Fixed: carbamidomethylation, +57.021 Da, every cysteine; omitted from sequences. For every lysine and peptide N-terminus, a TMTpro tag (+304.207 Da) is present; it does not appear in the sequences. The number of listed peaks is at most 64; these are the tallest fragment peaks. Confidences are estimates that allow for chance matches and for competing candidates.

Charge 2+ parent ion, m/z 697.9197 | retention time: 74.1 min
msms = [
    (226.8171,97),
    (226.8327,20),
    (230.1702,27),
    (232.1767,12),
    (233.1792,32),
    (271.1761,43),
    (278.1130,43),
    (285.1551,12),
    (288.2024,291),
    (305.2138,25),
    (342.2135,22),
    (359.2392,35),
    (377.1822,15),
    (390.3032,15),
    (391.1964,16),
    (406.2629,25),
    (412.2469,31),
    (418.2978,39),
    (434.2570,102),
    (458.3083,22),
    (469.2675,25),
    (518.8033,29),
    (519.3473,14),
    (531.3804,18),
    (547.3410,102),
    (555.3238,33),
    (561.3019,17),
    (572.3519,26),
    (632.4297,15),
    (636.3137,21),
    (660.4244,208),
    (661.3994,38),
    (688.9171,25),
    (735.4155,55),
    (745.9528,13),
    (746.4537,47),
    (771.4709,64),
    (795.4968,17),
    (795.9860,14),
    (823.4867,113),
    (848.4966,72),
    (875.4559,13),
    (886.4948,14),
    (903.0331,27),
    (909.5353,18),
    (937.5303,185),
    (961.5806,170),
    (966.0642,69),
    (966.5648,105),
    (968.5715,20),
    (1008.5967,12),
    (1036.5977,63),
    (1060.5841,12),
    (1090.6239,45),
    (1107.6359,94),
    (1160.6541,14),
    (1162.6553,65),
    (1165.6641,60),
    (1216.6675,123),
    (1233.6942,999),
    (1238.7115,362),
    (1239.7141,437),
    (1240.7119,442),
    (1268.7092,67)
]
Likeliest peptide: ELLYNVAIR - 99%
Precursor mass error: -0.4 ppm | Matched intensity: 34% | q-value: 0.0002 | Taxon: Bdellovibrio bacteriovorus | Neutral mass: 1393.825 Da
Peak identities: 288.2024 [y2+]; 660.4244 [b3+]; 937.5303 [b5+]; 961.5806 [y8+]; 823.4867 [b4+]; 547.3410 [b2+]; 434.2570 [b1+]; 1107.6359 [b7+]; 848.4966 [y7+]; 1036.5977 [b6+]; 735.4155 [y6+]; 271.1761 [y2-NH3+]; 359.2392 [y3+]; 555.3238 [y5-NH3+]; 572.3519 [y5+]; 406.2629 [a1+]; 688.9171 [prec-H2O++]; 305.2138 [cleaved tag]; 342.2135 [y3-NH3+]; 458.3083 [y4+]; 909.5353 [a5+]; 795.4968 [a4+]; 391.1964 [internal LYN]; 632.4297 [a3+]; 377.1822 [internal YNV]; 519.3473 [a2+]; 285.1551 [internal NVA]

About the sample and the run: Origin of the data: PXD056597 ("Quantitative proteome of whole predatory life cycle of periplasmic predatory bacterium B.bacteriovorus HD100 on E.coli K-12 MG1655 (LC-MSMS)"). The biological material was derived from Bdellovibrio bacteriovorus HD100. Sample conditions: strain: HD100 and K-12 MG1655; material: cell pellet; genotype: wild type; medium: Ca/HEPES buffer. Digestion: trypsin. Acquired on Orbitrap Fusion Lumos.